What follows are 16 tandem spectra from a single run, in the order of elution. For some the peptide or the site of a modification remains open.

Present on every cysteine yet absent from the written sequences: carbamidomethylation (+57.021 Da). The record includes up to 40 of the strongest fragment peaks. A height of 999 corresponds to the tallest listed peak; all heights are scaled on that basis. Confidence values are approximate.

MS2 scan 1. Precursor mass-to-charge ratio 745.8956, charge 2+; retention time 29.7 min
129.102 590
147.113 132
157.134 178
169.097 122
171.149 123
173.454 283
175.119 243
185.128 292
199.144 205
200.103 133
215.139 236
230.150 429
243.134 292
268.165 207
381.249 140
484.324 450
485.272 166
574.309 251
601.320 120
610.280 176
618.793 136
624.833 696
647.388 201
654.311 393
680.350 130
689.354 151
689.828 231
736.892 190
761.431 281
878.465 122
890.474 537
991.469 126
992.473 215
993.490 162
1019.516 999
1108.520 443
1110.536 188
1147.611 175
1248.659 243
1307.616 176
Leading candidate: IETKEENYPIVR (high)
Modifications: none | Calculated monoisotopic mass: 1489.7777 Da | Mass error: -0.7 ppm
Ions assigned: 175.119 = y_1; 215.139 = a_2; 230.150 = internal TK; 243.134 = b_2; 484.324 = y_4; 574.309 = y_9++; 601.320 = b_5; 624.833 = y_10++; 647.388 = y_5; 680.350 = y_11-H2O++; 689.354 = y_11++; 736.892 = prec-H2O++; 761.431 = y_6; 890.474 = y_7; 1019.516 = y_8; 1147.611 = y_9; 1248.659 = y_10

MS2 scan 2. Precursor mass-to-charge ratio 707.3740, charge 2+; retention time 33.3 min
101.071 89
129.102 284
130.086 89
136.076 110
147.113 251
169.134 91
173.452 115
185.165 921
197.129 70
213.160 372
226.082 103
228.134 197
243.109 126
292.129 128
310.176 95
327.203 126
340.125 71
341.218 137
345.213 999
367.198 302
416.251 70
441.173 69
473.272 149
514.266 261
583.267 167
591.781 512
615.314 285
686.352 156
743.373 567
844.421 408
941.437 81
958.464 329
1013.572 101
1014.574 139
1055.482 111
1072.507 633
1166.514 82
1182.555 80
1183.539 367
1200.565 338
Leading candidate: no peptide assigned

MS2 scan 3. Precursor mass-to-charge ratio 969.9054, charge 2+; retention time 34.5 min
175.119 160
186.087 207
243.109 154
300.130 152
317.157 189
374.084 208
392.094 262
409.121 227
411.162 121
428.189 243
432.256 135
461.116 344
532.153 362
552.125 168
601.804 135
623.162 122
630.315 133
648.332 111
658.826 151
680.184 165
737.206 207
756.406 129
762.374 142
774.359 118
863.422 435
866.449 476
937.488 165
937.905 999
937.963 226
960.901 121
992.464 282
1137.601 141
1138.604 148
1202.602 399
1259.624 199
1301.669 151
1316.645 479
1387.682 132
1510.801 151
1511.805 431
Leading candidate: no confident match
Several fragments fit a peptide of similar m/z: NANQPIYSLAPQTHQQK, 2+, precursor 969.49. Ions: 186.087 = b_2; 300.130 = b_3; 428.189 = b_4; 866.449 = y_7; 937.488 = y_8; 1137.601 = y_10; 1510.801 = y_13

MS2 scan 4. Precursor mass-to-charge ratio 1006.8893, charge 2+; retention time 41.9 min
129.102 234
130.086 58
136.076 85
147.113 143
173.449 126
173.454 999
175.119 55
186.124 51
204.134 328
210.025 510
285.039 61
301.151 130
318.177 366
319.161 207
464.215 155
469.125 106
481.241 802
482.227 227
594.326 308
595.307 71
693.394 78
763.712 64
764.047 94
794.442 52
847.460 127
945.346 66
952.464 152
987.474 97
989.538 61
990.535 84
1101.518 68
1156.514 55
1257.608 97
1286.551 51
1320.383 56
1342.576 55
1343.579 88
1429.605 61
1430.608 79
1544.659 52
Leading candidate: unidentified

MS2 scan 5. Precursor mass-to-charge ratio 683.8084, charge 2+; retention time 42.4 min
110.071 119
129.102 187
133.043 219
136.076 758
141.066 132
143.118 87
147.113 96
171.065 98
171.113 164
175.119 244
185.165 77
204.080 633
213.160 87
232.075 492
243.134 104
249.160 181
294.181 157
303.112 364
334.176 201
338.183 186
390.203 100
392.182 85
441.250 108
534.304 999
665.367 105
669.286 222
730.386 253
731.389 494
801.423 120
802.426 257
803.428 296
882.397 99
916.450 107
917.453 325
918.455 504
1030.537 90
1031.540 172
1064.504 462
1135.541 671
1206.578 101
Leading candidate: no reliable match

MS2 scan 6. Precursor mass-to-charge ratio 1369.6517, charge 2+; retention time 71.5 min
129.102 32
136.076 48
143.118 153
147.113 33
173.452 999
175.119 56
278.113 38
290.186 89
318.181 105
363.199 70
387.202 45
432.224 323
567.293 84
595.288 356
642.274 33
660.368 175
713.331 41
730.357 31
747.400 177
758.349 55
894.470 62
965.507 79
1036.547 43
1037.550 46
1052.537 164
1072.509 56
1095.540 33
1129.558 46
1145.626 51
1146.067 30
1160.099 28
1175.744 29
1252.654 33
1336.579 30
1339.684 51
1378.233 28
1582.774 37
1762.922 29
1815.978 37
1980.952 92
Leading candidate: no confident match

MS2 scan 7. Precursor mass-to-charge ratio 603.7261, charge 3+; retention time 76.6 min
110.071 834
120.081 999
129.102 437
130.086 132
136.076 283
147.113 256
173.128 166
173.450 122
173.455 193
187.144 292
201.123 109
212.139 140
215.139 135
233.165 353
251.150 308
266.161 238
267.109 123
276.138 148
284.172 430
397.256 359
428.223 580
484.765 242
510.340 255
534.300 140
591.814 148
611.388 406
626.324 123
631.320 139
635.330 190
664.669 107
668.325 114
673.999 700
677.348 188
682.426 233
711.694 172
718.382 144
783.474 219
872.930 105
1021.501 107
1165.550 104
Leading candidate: none found
Several fragments fit a peptide of similar m/z: M[Oxidation]KTIVEHIVDSLNEQHEIVTATILHK, 5+, precursor 603.73. Ions: 147.113 = y_1; 276.138 = b_2; 284.172 = y_2; 397.256 = y_3; 510.340 = y_4; 611.388 = y_5; 682.426 = y_6; 718.382 = b_6; 783.474 = y_7

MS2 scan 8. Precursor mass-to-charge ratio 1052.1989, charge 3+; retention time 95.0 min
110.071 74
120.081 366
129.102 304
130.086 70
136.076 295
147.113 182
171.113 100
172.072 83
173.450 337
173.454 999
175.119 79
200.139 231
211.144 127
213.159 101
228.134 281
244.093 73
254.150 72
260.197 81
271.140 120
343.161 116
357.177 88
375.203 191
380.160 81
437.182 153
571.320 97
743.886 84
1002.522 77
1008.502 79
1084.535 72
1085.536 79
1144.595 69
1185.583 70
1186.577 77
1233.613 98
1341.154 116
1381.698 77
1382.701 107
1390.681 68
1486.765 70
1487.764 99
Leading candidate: NIFVTNGFESSEVLDDMKGIIDAANVDLK (fairly high)
Modifications: none | Calculated monoisotopic mass: 3153.5540 Da | Mass error: +6.6 ppm
Ions assigned: 120.081 = immonium F; 129.102 = y_1-H2O; 130.086 = y_1-NH3; 147.113 = y_1; 200.139 = a_2; 228.134 = b_2; 260.197 = y_2; 375.203 = b_3; 1233.613 = y_23++; 1390.681 = b_26++

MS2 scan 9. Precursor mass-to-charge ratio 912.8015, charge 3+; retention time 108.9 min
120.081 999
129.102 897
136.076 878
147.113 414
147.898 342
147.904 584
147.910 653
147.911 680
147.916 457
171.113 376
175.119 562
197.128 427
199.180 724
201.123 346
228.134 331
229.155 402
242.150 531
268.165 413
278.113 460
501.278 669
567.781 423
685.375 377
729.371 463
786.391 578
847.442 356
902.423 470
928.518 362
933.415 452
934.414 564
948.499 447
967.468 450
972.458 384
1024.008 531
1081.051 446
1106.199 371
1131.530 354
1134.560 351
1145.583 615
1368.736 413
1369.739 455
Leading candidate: no peptide assigned

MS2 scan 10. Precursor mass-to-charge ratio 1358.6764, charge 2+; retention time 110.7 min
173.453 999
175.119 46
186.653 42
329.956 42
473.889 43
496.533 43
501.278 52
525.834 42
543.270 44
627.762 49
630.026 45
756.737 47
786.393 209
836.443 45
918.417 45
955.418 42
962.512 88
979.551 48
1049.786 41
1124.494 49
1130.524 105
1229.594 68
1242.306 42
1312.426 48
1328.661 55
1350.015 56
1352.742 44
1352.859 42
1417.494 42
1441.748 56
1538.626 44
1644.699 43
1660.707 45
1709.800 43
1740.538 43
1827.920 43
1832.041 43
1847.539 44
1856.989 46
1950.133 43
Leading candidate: no peptide assigned

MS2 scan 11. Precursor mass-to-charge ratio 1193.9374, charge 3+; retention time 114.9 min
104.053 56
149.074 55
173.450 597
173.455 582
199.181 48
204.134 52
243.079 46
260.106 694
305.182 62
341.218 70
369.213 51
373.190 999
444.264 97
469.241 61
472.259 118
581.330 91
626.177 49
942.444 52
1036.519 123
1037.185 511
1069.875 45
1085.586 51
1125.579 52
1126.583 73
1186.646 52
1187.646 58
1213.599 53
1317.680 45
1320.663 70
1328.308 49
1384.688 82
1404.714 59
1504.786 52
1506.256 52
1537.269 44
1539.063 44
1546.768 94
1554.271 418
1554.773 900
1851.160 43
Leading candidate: not identified

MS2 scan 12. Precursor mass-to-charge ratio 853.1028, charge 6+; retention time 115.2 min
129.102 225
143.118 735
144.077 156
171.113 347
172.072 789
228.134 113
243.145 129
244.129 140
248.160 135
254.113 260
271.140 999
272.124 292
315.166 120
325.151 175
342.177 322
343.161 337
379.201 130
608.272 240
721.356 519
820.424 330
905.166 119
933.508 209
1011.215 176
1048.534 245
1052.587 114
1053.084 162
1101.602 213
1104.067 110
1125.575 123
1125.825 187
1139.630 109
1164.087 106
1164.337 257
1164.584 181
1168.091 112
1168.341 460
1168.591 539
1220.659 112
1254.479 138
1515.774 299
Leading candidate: unidentified

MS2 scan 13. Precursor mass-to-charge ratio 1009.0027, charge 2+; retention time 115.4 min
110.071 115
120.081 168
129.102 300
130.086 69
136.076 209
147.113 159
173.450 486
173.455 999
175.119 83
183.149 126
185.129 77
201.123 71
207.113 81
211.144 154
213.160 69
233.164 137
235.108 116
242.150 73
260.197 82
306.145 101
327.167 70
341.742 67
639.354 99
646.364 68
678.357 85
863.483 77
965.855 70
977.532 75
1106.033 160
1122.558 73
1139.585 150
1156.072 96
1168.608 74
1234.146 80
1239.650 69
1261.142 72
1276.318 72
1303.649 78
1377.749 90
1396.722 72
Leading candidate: not identified

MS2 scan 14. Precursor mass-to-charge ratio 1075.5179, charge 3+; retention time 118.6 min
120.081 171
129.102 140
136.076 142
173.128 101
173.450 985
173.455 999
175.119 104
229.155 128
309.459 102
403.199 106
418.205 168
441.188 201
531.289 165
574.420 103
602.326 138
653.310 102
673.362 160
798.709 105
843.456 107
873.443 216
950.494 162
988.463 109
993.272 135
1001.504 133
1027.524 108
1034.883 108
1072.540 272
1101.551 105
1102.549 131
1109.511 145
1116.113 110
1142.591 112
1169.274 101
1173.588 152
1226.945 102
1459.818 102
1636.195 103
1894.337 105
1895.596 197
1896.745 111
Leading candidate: unknown

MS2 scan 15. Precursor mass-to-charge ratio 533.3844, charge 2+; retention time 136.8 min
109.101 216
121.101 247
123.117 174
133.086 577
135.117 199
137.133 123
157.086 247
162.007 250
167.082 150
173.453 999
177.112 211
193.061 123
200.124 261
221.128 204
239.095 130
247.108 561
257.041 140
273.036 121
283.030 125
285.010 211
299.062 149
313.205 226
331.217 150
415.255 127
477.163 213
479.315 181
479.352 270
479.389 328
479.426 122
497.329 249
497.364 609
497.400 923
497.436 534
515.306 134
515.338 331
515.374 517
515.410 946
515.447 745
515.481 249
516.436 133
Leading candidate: no reliable match

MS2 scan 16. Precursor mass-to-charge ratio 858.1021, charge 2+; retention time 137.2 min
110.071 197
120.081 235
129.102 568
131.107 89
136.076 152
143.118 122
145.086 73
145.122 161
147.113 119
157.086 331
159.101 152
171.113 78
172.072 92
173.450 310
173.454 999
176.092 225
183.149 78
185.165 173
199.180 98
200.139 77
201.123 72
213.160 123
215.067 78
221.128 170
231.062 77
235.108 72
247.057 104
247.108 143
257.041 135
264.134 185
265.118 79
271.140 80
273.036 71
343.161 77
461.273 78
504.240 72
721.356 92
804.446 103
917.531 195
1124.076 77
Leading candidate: unknown

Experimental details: The study covers Sulfurospirillum multivorans and Sulfurospirillum cavolei NBRC 109482. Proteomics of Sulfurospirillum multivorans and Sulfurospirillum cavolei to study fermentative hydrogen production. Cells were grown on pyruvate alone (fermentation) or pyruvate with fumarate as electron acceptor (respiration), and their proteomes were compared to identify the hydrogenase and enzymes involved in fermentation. Cleavage enzyme: trypsin. Acquisition: HCD on Orbitrap Fusion.